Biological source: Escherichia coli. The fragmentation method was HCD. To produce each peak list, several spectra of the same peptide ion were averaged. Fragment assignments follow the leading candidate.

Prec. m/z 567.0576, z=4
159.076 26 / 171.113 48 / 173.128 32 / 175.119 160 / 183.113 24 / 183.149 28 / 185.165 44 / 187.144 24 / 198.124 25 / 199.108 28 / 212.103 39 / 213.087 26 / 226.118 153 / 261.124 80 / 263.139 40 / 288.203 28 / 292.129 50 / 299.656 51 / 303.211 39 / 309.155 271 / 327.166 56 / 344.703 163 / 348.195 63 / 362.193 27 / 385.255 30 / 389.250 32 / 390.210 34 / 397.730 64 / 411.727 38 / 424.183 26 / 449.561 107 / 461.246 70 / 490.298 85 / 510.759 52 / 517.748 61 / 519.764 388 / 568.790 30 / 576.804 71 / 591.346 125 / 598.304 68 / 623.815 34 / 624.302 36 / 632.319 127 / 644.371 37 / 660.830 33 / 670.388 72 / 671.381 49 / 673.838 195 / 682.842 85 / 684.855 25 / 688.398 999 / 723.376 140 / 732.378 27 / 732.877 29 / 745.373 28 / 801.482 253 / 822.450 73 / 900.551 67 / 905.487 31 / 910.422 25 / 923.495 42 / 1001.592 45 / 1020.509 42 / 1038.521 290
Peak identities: {"175.119": "y1", "288.203": "y2", "389.250": "y3", "490.298": "y4", "591.346": "y5", "688.398": "y6", "344.703": "y6^2+", "801.482": "y7", "900.551": "y8", "1001.592": "y9", "732.877": "b13^2+", "670.388": "y6-18", "624.302": "b11-17^2+", "187.144": "a1", "309.155": "internal-PQT-18", "327.166": "internal-PQT", "671.381": "y6-18 isotope"}
Possible peptides: {"K(+86.04)HESGVVTDPQTVLPTTTLR": "99%"}
PTMs: hydroxyisobutyrylation on K1
Monoisotopic mass: 2264.2012 Da
Share of listed intensity explained: 45%
Backbone bonds with an ion: 9 of 19
Species: Escherichia coli
Order taken from the database: K1-Q11